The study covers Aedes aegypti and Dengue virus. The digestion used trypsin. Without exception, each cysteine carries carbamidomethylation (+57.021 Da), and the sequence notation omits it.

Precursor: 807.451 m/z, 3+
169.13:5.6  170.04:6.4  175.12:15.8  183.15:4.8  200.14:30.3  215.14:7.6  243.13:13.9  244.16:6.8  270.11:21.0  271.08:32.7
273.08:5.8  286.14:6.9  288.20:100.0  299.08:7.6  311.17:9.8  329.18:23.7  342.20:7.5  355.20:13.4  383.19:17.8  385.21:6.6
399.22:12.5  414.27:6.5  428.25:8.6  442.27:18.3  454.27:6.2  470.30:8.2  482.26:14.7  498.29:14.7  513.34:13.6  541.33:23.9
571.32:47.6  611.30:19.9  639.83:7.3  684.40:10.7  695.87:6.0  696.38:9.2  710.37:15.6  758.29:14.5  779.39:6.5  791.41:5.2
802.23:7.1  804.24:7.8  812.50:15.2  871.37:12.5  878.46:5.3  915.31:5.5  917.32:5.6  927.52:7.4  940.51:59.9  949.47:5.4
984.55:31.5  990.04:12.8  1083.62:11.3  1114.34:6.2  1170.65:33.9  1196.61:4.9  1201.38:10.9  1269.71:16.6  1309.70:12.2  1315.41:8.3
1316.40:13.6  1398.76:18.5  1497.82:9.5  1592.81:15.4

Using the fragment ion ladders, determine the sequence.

Neutral mass 2419.331 Da (precursor m/z 807.451, 3+).

y-ion series, C-terminus onward, starting at 19.018 (water plus a proton):
y1 175.12: +156.10 = R
y2 288.20: +113.08 = L/I
y(n) 571.32: +283.12 = tentatively P + W, order unknown
y(n) 684.40: +113.08 = L/I
y(n) 812.50: +128.10 = K
y(n) 927.52: +115.02 = D
y(n) 984.55: +57.03 = G
y(n) 1083.62: +99.07 = V
y(n) 1170.65: +87.03 = S
y(n) 1269.71: +99.06 = V
y(n) 1398.76: +129.05 = E
y(n) 1497.82: +99.06 = V
From the last y ion up to MH+: 922.52 = residues not identified by this step

b-ion series, N-terminus onward, starting at 1.007 (a proton):
b2 200.14: +199.13 = tentatively A + K, order unknown
b3 329.18: +129.04 = E
b4 442.27: +113.09 = L/I
b5 541.33: +99.06 = V

Across the two ladders, b 541.33 to the complement of y 1497.82: 382.20 = residues not identified by this step

From these steps alone: [gap 199.13]ELV[gap 382.20]VEVSVGDKL[gap 283.12]LR. I and L are not distinguished.

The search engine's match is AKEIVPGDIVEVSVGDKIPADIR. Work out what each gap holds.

199.13 Da is AK, whose residues add up to 199.132.
382.20 Da is PGDI, whose residues add up to 382.185.
283.12 Da is PAD, whose residues add up to 283.117.
Peptide mass: 2419.332 Da (calculated).

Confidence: secure, 99%
Peak annotations: 175.12 y1; 200.14 b2; 215.14 int. EI-CO; 243.13 int. EI; 270.11 int. PGD; 286.14 int. GDI; 288.20 y2; 311.17 b3-H2O; 329.18 b3; 342.20 int. EIV; 383.19 int. PGDI; 385.21 int. GDIV; 414.27 a4; 442.27 b4; 470.30 int. KEIV; 482.26 int. PGDIV; 513.34 a5; 541.33 b5; 571.32 y5; 611.30 int. PGDIVE; 684.40 y6; 812.50 y7; 927.52 y8; 940.51 y18 2+; 984.55 y9; 990.04 y19 2+; 1083.62 y10; 1170.65 y11; 1269.71 y12; 1398.76 y13; 1497.82 y14